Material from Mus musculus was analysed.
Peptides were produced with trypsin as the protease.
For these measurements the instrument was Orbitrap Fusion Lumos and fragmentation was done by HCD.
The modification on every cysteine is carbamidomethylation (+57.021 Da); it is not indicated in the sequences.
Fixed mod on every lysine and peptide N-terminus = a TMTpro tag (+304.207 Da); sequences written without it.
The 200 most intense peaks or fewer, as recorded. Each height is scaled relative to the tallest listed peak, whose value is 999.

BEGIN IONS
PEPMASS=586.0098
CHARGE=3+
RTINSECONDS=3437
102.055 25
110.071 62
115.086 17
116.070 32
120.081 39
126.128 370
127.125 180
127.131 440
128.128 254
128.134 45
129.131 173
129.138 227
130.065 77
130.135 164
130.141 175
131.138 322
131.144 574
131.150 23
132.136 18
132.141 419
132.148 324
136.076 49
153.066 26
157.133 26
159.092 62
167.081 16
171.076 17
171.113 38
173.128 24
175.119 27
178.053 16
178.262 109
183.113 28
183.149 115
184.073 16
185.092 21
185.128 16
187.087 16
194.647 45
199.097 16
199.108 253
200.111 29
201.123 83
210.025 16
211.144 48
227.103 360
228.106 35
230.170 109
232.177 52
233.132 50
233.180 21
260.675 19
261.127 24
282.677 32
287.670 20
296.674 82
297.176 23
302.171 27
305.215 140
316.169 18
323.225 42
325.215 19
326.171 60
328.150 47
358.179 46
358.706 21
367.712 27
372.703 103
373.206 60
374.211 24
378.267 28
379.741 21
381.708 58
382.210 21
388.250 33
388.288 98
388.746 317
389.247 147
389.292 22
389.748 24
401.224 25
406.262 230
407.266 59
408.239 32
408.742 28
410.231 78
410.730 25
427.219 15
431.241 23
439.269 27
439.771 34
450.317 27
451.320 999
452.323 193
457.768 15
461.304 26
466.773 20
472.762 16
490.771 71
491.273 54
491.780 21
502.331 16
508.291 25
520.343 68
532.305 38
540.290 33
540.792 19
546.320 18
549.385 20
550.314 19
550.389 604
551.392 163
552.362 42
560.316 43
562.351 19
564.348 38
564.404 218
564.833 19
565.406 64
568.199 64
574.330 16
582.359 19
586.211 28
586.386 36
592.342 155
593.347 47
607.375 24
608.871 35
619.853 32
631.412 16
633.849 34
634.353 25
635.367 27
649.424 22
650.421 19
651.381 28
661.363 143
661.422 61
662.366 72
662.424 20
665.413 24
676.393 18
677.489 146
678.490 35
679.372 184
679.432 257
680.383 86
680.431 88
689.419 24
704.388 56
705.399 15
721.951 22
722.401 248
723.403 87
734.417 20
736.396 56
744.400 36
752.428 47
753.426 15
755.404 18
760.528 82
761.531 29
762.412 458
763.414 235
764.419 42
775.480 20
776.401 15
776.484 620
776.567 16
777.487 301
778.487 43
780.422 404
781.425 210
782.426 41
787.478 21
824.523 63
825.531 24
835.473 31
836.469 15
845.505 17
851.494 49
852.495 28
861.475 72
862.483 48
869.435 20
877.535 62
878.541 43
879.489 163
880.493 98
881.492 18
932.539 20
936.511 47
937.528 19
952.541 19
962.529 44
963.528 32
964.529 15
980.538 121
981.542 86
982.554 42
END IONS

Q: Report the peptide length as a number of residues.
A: 10 residues in total.

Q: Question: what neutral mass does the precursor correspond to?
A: 1755.008 Da. Working: subtract the proton mass 1.00728 from the m/z, then multiply by 3.

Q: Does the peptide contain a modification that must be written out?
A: No, nothing to report.

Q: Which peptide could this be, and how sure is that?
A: TWSTVTPEVK, probability 99%

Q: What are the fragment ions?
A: [(451.320, "y1"), (550.389, "y2"), (679.432, "y3"), (776.484, "y4"), (388.746, "y4²⁺"), (877.535, "y5"), (439.269, "y5²⁺"), (406.262, "b1"), (592.342, "b2"), (679.372, "b3"), (780.422, "b4"), (879.489, "b5"), (980.538, "b6"), (661.422, "y3-H2O"), (379.741, "y4-H2O²⁺"), (574.330, "b2-H2O"), (661.363, "b3-H2O"), (762.412, "b4-H2O"), (861.475, "b5-H2O"), (962.529, "b6-H2O"), (378.267, "a1"), (564.348, "a2"), (651.381, "a3"), (752.428, "a4"), (851.494, "a5"), (952.541, "a6"), (171.113, "int. TP-CO"), (173.128, "int. TV-CO"), (183.113, "int. TV-H2O"), (199.108, "int. TP"), (201.123, "int. TV"), (227.103, "int. PE"), (302.171, "int. TVT"), (326.171, "int. PEV"), (328.150, "int. TPE"), (427.219, "int. VTPE"), (102.055, "E immonium"), (159.092, "W immonium"), (305.215, "whole tag"), (126.128, "reporter"), (127.125, "reporter"), (127.131, "reporter"), (128.128, "reporter"), (128.134, "reporter"), (129.131, "reporter"), (129.138, "reporter"), (130.135, "reporter"), (130.141, "reporter"), (131.138, "reporter"), (131.144, "reporter"), (131.150, "reporter"), (132.136, "reporter"), (132.141, "reporter"), (132.148, "reporter"), (200.111, "int. TP isotope"), (228.106, "int. PE isotope"), (389.247, "y4²⁺ isotope"), (389.748, "y4²⁺ 2nd isotope"), (407.266, "b1 isotope"), (452.323, "y1 isotope"), (551.392, "y2 isotope"), (593.347, "b2 isotope"), (662.366, "b3-H2O isotope"), (662.424, "y3-H2O isotope"), (680.431, "y3 isotope"), (753.426, "a4 isotope"), (763.414, "b4-H2O isotope"), (764.419, "b4-H2O 2nd isotope"), (777.487, "y4 isotope"), (778.487, "y4 2nd isotope"), (781.425, "b4 isotope"), (782.426, "b4 2nd isotope"), (852.495, "a5 isotope"), (862.483, "b5-H2O isotope"), (878.541, "y5 isotope"), (880.493, "b5 isotope"), (881.492, "b5 2nd isotope"), (963.528, "b6-H2O isotope"), (964.529, "b6-H2O 2nd isotope"), (981.542, "b6 isotope"), (982.554, "b6 2nd isotope")]

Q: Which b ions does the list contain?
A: b1, b2, b3, b4, b5 and b6.

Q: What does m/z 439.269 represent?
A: The ion at m/z 439.269 is y5²⁺, corresponding to the last 5 residues (TPEVK), charge 2+.

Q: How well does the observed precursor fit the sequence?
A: Error in ppm: +0.7 (calculated m/z 586.0094).